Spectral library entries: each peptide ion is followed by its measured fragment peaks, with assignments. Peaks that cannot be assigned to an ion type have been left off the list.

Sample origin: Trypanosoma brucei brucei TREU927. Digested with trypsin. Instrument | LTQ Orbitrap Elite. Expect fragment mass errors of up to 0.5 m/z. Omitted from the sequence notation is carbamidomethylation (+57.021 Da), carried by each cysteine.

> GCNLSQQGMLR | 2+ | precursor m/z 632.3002
(623.61, 999) precursor-H2O²⁺
(819.49, 885) y(7)
(604.39, 587) y(5)
(476.25, 440) y(4)
(304.14, 382) a(3)
(788.26, 288) b(7)
(732.43, 287) y(6)
(820.50, 278) y(7) isotope
(445.21, 272) b(4)
(288.19, 249) y(2)
(417.27, 243) a(4)
(605.38, 215) y(5) isotope
(1046.59, 189) y(9)
(932.56, 186) y(8)
(419.23, 174) y(3)
(523.76, 166) y(9)²⁺
(332.16, 166) b(3)
(218.11, 125) b(2)
(733.44, 120) y(6) isotope
(477.40, 112) y(4) isotope
(532.31, 111) b(5)
(1047.63, 105) y(9) isotope
(458.25, 85) y(4)-H2O
(427.13, 81) b(4)-H2O
Confidence in the match: 99%

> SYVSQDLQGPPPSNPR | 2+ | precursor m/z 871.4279
(821.47, 999) y(8)
(764.43, 902) y(7)
(822.54, 440) y(8) isotope
(765.51, 349) y(7) isotope
(978.55, 246) b(9)
(1470.76, 222) b(14)
(862.60, 205) precursor-H2O²⁺
(667.38, 203) y(6)
(697.13, 197) y(13)²⁺
(949.62, 184) y(9)
(921.44, 175) b(8)
(1471.80, 138) b(14) isotope
(570.35, 136) y(5)
(386.21, 135) y(3)
(662.40, 117) b(6)-H2O
(793.58, 114) b(7)
(979.56, 114) b(9) isotope
(1356.74, 113) b(13)
(960.53, 113) b(9)-H2O
(1177.59, 108) y(11)
(775.47, 107) b(7)-H2O
(1453.77, 101) b(14)-NH3
(680.52, 96) b(6)
(903.50, 81) b(8)-H2O
(922.54, 79) b(8) isotope
(1357.77, 75) b(13) isotope
(1062.61, 74) y(10)
(1452.80, 70) b(14)-H2O
(668.50, 59) y(6) isotope
(1178.74, 59) y(11) isotope
(1075.65, 53) b(10)
(1063.70, 52) y(10) isotope
(565.38, 47) b(5)
Confidence in the match: 99%

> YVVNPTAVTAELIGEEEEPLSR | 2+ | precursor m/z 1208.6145
(1045.50, 999) y(9)
(1572.86, 404) y(14)
(1046.51, 347) y(9) isotope
(1573.84, 245) y(14) isotope
(859.45, 222) y(7)
(1158.57, 219) y(10)
(472.21, 183) y(4)
(1400.85, 166) y(12) or a(14)
(1159.68, 155) y(10) isotope
(1672.87, 154) y(15) isotope
(1671.84, 145) y(15)
(1471.86, 139) y(13)
(1271.72, 135) y(11)
(1272.71, 135) y(11) isotope
(1942.01, 124) y(18) isotope
(1941.02, 122) y(18)
(1371.81, 114) b(13)
(988.48, 105) y(8)
(730.37, 99) y(6)
(1944.92, 97) b(18)
(1472.83, 95) y(13) isotope
(601.31, 82) y(5)
(1145.62, 72) b(11)
(844.55, 68) b(8)
(989.37, 61) y(8) isotope
(860.44, 58) y(7) isotope
(1946.05, 54) b(18) isotope
(745.45, 51) b(7)
(1258.81, 51) b(12)
(473.31, 46) y(4) isotope
(1428.77, 43) b(14)
(1354.82, 41) b(13)-NH3
(971.00, 40) y(18)²⁺
(1146.65, 40) b(11) isotope
(1353.74, 40) b(13)-H2O
(1016.57, 37) b(10)
(1372.73, 36) b(13) isotope
(1382.78, 35) y(12)-H2O
(1429.83, 33) b(14) isotope
(1557.92, 32) b(15)
(1355.87, 32) b(13)-NH3 isotope
(728.36, 32) b(7)-NH3
(927.59, 32) b(9)-H2O
(1128.61, 30) b(11)-NH3
(1927.90, 27) b(18)-NH3
(998.70, 27) b(10)-H2O
(1843.96, 27) y(17)
(602.32, 26) y(5) isotope
(657.27, 24) b(6)-NH3
(945.64, 23) b(9)
(1559.10, 22) b(15) isotope
Confidence in the match: 99%

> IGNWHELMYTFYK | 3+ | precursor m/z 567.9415
(795.13, 999) y(12)²⁺
(766.61, 318) y(11)²⁺
(721.48, 133) y(5)
(558.33, 105) y(4)
(709.54, 101) y(10)²⁺
(852.48, 95) y(6)
(616.57, 49) y(9)²⁺
(722.54, 40) y(5) isotope
(453.36, 38) b(4)-H2O
(850.61, 37) b(7)
(853.57, 34) y(6) isotope
(737.48, 31) b(6)
(457.30, 30) y(3)
(491.38, 29) b(8)²⁺
(171.15, 26) b(2)
(559.42, 23) y(4) isotope
(426.76, 21) y(6)²⁺
(965.69, 21) y(7)
(483.41, 20) y(7)²⁺
(310.25, 20) y(2)
(851.67, 14) b(7) isotope
(966.62, 11) y(7) isotope
Confidence in the match: 99%

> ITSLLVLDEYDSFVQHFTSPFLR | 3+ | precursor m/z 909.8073
(1100.74, 999) y(18)²⁺
(994.70, 659) y(16)²⁺
(1051.00, 420) y(17)²⁺
(1157.44, 382) y(19)²⁺
(1257.37, 270) y(21)²⁺
(937.05, 149) y(15)²⁺
(832.66, 114) y(21)-H2O³⁺
(415.33, 103) b(4)
(627.45, 99) b(6)
(1308.08, 94) y(22)²⁺
(740.58, 75) b(7)
(397.29, 65) b(4)-H2O
(528.27, 47) b(5)
(284.13, 42) b(3)-H2O
(722.60, 41) b(7)-H2O
(1248.24, 40) y(21)-H2O²⁺
(619.47, 37) y(5)
(514.41, 30) y(4)-H2O
(1220.89, 25) b(21)²⁺
(510.50, 25) b(5)-H2O
(790.89, 24) y(13)²⁺
(867.50, 21) y(7)
(500.41, 20) a(5)
Confidence in the match: 99%